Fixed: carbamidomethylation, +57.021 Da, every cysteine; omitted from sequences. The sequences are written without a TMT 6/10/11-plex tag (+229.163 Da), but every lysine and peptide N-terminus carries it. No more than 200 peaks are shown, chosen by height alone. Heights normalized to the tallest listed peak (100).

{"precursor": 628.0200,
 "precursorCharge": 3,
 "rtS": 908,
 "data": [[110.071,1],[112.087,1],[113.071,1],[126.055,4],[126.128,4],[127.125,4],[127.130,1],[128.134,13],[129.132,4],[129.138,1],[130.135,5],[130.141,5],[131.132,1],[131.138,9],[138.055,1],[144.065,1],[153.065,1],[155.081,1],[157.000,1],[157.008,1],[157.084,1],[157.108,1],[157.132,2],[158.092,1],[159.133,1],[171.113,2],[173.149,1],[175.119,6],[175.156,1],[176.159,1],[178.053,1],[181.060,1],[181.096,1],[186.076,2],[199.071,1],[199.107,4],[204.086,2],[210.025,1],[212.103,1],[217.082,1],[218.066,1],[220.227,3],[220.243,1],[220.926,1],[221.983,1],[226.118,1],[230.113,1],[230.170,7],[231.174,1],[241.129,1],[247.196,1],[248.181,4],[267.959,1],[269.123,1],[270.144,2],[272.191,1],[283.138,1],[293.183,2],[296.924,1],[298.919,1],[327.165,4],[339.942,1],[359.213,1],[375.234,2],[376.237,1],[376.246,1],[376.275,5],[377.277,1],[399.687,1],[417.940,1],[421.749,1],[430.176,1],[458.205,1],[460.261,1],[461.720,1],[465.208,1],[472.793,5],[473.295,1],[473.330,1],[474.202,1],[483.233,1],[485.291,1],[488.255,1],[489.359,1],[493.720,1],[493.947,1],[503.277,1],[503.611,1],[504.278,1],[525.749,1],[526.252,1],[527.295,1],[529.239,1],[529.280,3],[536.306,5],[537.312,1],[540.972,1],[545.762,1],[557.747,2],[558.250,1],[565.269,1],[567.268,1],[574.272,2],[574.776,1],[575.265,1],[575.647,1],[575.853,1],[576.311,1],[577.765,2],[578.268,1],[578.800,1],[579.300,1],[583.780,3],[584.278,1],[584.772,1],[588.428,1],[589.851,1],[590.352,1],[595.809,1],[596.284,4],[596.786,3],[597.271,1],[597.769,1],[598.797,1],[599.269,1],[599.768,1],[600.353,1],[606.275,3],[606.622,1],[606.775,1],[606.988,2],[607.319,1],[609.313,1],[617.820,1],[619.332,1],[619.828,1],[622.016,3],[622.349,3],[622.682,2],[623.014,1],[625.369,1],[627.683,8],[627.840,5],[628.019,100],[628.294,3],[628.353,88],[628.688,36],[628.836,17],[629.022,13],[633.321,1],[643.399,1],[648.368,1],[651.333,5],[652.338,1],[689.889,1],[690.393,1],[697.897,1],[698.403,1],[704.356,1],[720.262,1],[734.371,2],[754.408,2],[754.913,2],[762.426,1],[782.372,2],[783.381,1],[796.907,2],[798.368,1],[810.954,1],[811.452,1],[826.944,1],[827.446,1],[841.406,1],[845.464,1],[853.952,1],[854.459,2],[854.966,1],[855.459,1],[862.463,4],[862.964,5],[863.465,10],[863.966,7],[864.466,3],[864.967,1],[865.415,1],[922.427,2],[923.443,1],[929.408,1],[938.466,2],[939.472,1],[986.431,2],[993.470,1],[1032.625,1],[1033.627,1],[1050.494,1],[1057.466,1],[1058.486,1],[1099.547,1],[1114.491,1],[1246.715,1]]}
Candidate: EEVKPHAEELSR
Probability correct: 0.99
Modified residues: only the fixed ones
Calculated mass: 1881.0362 Da
Precursor error: +1.1 ppm
Intensity explained: 60%
Protein: Trigger factor (tig, A0A6P1ZGE1)
Protein's organism: Oceanidesulfovibrio marinus
Residues the ladder does not order: none
What each peak is:
y1 175.12
y3 375.23
y5 633.32
y6 704.36
y7 841.41
y8 938.47
y9²⁺ 648.37
y10²⁺ 697.90
y11²⁺ 762.43
b1 359.21
b2 488.26
b4²⁺ 472.79
b6²⁺ 589.85
b7²⁺ 625.37
b8²⁺ 689.89
b9²⁺ 754.41
b10²⁺ 810.95
b11²⁺ 854.46
y1-H2O 157.11
y1-NH3 158.09
b11-H2O²⁺ 845.46
a2 460.26
p-H2O³⁺ 622.02
p³⁺ 628.02
H immonium 110.07
R-NH3 immonium 112.09
whole tag 230.17
reporter 126.13
reporter 127.13
reporter 127.13
reporter 128.13
reporter 129.13
reporter 129.14
reporter 130.14
reporter 130.14
reporter 131.13
reporter 131.14
whole tag M+1 231.17
y3 M+1 376.24
b4²⁺ M+1 473.30
b6²⁺ M+1 590.35
p-H2O³⁺ M+1 622.35
p-H2O³⁺ M+2 622.68
p-H2O³⁺ M+3 623.01
p³⁺ M+1 628.35
p³⁺ M+2 628.69
p³⁺ M+3 629.02
b8²⁺ M+1 690.39
y10²⁺ M+1 698.40
b9²⁺ M+1 754.91
b10²⁺ M+1 811.45
b11²⁺ M+1 854.97
y8 M+1 939.47

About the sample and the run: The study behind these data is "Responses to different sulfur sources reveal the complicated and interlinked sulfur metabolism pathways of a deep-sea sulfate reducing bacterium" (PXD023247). Sampled organism(s): Oceanidesulfovibrio marinus. The sample: run type: fraction series; strain: CS1; material: cells. The sample was digested using trypsin. The instrument in this experiment was Q Exactive Plus; ions were fragmented by HCD.